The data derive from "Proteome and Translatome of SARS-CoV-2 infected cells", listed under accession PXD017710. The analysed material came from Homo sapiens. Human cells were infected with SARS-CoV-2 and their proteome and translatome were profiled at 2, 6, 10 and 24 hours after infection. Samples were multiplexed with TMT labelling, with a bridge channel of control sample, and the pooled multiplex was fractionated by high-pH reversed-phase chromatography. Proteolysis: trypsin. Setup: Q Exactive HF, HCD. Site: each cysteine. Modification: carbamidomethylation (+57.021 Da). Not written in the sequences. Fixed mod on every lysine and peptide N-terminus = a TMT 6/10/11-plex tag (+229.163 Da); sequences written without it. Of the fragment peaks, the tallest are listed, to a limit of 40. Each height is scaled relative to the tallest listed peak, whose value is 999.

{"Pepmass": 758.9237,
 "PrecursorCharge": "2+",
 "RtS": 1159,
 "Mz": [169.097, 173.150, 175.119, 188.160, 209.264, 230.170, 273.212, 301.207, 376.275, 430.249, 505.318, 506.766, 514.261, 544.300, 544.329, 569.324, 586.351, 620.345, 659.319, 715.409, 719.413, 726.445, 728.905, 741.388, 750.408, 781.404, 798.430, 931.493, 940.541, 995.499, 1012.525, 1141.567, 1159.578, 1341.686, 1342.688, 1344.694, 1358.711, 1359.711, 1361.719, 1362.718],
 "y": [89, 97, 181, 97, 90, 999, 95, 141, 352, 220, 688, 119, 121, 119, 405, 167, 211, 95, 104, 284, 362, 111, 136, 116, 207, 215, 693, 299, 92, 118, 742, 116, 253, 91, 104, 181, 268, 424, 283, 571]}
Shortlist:
1) AERPDVDEK 0.99
Modified residues: only the fixed ones
Mass error: +2.0 ppm
Matched intensity: 59%
Neutral mass: 1515.833 Da
Annotated peaks: cleaved tag (230.17); a1 (273.21); b1 (301.21); y1 (376.28); b2 (430.25); y2 (505.32); b7²⁺ (506.77); y7²⁺ (544.30); b3-NH3 (569.32); b3 (586.35); y3 (620.35); y4 (719.41); precursor-NH3²⁺ (750.41); b5-NH3 (781.40); b5 (798.43); y6 (931.49); b7-NH3 (995.50); b7 (1012.53); b8 (1141.57)